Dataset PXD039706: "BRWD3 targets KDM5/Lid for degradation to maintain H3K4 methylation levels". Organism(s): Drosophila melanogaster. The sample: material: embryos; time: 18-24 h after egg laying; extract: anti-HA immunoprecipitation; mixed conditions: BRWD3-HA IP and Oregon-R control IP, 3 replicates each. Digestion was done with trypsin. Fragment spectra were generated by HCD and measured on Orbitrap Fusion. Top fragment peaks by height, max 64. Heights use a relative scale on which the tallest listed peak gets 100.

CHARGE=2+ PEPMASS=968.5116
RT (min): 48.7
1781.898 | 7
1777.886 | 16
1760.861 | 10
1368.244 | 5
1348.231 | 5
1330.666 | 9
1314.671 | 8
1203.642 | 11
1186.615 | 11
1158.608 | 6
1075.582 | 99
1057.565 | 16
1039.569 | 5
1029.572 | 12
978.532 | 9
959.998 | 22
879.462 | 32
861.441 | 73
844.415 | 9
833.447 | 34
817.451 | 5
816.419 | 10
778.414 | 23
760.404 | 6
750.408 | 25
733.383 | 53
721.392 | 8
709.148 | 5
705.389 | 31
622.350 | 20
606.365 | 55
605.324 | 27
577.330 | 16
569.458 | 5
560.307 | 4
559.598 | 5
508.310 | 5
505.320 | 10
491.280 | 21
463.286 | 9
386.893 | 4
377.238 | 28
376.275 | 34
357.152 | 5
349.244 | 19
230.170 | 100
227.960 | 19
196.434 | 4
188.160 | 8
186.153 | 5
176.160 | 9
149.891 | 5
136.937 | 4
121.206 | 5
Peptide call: [TMT6plex]-FNNQQPVTGDTEK[TMT6plex]
Est. probability: 99%
Calculated monoisotopic mass: 1935.0104 Da; Error: -0.9 ppm; Bond coverage: 12 of 12; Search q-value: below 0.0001; Protein match: Poly [ADP-ribose] polymerase (Parp, P35875); Taxon: Drosophila melanogaster; Order taken from the database: none
Assigned peaks:
ion	m/z
tag ion	230.170
y8	1075.582
b5	861.441
y3	606.365
b4	733.383
a5	833.447
y1	376.275
y6	879.462
a4	705.389
b1	377.238
b3	605.324
y5	778.414
prec-NH3^2+	959.998
b2	491.280
a1	349.244
b7	1057.565
a3	577.330
a7	1029.572
y9-NH3	1186.615
y9	1203.642
y2	505.320
a2	463.286
b10	1330.666
b5-NH3	844.415
y7	978.532
y4	721.392
y10-NH3	1314.671
y5-H2O	760.404
b8	1158.608
int(NNQ)	357.152